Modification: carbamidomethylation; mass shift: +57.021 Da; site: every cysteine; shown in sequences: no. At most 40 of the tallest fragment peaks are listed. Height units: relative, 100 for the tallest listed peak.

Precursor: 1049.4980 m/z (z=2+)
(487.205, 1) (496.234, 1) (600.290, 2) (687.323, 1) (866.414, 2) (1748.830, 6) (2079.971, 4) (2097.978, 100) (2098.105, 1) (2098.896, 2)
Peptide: YWHLSSDGTALSQGVSDFK, 90%
Modified residues: none
Molecular formula: C94H136N24O31
Monoisotopic mass: 2096.9803 Da
Mass error: +0.5 ppm
Matched intensity: 94%
Measured neutral mass: 2096.981 Da
Order taken from the database: Y1-W2, S6-V15, S16-K19
Explained peaks:
y4 496.234
y17 1748.830
b3 487.205
b4 600.290
b5 687.323
y17-17^2 866.414
p 2097.978

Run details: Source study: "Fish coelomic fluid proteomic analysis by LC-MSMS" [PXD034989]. enzyme=trypsin. The instrument in this experiment was timsTOF Pro.